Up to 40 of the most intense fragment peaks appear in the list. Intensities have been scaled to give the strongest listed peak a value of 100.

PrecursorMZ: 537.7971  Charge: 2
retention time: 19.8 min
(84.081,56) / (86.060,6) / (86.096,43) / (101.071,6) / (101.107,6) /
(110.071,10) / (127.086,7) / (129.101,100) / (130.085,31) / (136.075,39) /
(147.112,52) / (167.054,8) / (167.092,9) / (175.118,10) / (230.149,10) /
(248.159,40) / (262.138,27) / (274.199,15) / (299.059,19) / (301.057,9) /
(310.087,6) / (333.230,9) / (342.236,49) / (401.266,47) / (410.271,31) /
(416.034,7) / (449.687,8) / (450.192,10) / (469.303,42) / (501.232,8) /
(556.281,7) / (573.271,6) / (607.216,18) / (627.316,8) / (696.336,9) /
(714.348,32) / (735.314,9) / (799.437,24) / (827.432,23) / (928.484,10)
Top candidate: [+57.0215]-NRVEASITK
Match probability: 0.50
Other candidates: NRVE[+57.0215]ASITK 0.10; anything else 0.40
Localization is not certain.
Precursor neutral mass: 1073.580 Da
Assigned peaks, assuming the first: y1 (147.11), y2 (248.16), b4 (556.28), b5 (627.32), b6 (714.35), b7 (827.43), b8 (928.48), y1-H2O (129.10), y1-NH3 (130.09), y2-H2O (230.15), b6-H2O (696.34), a7 (799.44), immonium K-NH3 (84.08), immonium L/I (86.10), immonium K (101.11)

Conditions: Cleaved with trypsin. Data were collected with HCD fragmentation on Q Exactive.